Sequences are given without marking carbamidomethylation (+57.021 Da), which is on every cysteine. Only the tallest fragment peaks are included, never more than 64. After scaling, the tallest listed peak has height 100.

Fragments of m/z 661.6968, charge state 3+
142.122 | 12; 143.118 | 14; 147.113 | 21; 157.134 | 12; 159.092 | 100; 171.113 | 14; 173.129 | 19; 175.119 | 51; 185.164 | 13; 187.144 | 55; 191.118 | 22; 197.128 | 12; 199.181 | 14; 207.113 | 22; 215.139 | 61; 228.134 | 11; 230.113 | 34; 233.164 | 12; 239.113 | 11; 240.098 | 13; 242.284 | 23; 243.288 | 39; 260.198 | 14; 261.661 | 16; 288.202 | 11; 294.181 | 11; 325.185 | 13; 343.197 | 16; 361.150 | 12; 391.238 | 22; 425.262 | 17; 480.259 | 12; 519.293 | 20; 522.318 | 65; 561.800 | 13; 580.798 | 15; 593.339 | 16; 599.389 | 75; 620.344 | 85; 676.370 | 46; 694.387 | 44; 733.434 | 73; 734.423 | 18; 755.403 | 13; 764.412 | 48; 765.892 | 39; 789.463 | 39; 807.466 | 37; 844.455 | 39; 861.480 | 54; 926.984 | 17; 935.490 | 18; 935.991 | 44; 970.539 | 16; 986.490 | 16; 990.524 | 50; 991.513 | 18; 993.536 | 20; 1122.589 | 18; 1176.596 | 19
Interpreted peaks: y1 = 147.113, imm. W = 159.092, a2 = 187.144, b2-H2O = 197.128, b2 = 215.139, int(TQ) = 230.113, int(HT) = 239.113, y2 = 260.198, b3-H2O = 325.185, b3 = 343.197, y3 = 391.238, y4 = 519.293, b9^2 = 561.800, b5 = 593.339, y5 = 620.344, b6-H2O = 676.370, b6 = 694.387, y6 = 733.434, y12-H2O^2 = 755.403, y12^2 = 764.412, b7-H2O = 789.463, b7 = 807.466, y7-NH3 = 844.455, y7 = 861.480, y15-NH3^2 = 926.984, y15^2 = 935.490, y8 = 990.524, b8 = 993.536, b9 = 1122.589, y9 = 1176.596
Candidates, best first:
  ITQIHTIWEQLTQMLK 99%
Chemical formula: C90H147N23O25S; Calculated mass: 1982.0659 Da; Mass error: +1.3 ppm; Bonds covered: 15 of 15

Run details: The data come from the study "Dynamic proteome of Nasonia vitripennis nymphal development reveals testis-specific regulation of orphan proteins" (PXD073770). This one is from Nasonia vitripennis. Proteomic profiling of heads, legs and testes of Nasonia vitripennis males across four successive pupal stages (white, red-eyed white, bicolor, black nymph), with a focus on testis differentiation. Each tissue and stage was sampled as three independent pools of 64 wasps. The peptides come from proteins digested with trypsin. Instrument: Q Exactive HF.